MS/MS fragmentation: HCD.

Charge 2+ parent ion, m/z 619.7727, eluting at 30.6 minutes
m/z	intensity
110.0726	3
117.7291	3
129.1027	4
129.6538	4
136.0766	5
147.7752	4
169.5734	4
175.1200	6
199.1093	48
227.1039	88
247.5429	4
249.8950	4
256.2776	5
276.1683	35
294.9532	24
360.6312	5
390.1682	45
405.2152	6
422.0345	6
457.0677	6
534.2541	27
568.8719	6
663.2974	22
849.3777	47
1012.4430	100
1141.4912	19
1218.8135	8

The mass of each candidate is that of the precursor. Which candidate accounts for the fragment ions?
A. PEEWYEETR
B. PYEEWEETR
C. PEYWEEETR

Candidate C: PEYWEEETR. Counting the matched b and y ions gives 7 for A, 7 for B and 10 for C.

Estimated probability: 99%
Assignments: 136.0766 is Imm-Y, 175.1200 is y1, 199.1093 is a2, 227.1039 is b2, 276.1683 is y2, 390.1682 is b3, 405.2152 is y3, 534.2541 is y4, 663.2974 is y5, 849.3777 is y6, 1012.4430 is y7, 1141.4912 is y8